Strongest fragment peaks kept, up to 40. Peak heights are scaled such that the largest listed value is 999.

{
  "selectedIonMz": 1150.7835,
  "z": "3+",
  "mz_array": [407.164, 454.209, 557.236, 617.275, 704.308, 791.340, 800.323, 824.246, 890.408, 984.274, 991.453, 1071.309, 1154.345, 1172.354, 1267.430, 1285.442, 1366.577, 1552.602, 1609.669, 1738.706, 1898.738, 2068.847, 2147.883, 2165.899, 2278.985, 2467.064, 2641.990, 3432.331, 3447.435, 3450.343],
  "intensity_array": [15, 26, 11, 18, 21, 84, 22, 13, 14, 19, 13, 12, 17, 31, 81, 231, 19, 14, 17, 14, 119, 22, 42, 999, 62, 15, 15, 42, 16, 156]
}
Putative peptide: C[Cysteinyl]EDIDEC[Carbamidomethyl]STIPGIC[Carbamidomethyl]EGGEC[Carbamidomethyl]TNTVSSYFC[Carbamidomethyl]K (confidence 80%) or other (confidence 20%)
Peak annotations: y19 = 2165.90, b10 = 1285.44, prec = 3450.34, y16 = 1898.74, y6 = 791.34, b10-H2O = 1267.43, y20 = 2278.99, y19-H2O = 2147.88, b9 = 1172.35, y3 = 454.21, y18 = 2068.85, y5 = 704.31, b7 = 984.27, y11 = 1366.58, y4 = 617.28, y14 = 1609.67, b9-H2O = 1154.35, y22 = 2467.06, b23-H2O = 2641.99, b13 = 1552.60, y7 = 890.41, y15 = 1738.71, b6 = 824.25, y8 = 991.45, b8 = 1071.31, internal PGIC[Carbamidomethyl]E = 557.24

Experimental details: The sample was prepared from Homo sapiens. The digestion used trypsin. MS/MS acquired on timsTOF Pro. Fragment peaks have been charge-reduced to 1+ wherever their charge could be determined.